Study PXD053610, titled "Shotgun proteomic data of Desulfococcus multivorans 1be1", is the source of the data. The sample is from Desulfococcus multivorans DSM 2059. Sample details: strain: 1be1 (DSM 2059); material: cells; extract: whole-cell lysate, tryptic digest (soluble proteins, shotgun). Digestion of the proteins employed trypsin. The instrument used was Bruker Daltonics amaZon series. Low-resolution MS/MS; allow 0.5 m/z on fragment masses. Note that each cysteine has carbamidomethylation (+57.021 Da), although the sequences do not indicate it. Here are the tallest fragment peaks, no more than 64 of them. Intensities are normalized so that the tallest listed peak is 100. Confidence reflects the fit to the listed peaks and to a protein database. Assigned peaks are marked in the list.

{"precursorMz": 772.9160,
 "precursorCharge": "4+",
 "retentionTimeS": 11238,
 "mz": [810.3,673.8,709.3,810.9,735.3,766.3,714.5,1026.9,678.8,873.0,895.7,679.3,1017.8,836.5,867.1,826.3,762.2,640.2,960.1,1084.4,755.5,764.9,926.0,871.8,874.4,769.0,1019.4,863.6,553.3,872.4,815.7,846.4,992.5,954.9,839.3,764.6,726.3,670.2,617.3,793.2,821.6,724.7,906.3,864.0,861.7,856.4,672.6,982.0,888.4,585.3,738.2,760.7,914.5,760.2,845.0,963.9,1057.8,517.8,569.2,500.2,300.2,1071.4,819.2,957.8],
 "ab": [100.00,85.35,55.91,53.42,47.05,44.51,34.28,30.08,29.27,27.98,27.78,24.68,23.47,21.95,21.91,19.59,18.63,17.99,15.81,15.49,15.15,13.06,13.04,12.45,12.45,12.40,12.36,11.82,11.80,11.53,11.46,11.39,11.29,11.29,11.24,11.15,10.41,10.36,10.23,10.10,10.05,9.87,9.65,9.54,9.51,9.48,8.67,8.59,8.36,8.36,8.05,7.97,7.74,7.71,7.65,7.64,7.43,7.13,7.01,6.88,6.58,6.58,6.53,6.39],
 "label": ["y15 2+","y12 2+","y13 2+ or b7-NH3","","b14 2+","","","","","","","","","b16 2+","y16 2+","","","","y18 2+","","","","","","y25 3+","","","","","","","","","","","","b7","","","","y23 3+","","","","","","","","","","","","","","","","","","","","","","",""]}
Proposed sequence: LNQIGTVTETLDAIAMANQAGYTTVISHR
ID confidence: fairly high
Lower-ranked matches: nothing close
PTMs: none
Mass error: +22.3 ppm
Backbone bonds with an ion: 8 of 28
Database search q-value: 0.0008
Protein: Enolase (eno, S7TZR4)
Residues: 338-366